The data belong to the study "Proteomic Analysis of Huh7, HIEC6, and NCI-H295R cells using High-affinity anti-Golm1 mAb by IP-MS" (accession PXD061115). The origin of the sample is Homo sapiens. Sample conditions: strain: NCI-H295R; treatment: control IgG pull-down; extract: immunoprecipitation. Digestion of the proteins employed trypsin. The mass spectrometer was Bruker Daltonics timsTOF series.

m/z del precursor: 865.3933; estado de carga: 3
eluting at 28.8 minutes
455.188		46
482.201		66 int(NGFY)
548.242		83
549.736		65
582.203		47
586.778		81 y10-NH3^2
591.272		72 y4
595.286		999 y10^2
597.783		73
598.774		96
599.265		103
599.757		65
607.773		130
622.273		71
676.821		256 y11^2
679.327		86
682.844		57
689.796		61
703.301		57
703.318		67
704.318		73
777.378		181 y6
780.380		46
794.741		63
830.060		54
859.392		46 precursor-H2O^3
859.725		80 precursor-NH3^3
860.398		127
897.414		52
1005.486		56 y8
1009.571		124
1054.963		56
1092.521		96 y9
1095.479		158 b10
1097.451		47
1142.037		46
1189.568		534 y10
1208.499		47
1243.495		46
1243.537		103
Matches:
* SVSLTC(cam)M(diox)INGFYPSDISVEWEK, outside chance
Observed mass: 2593.158 Da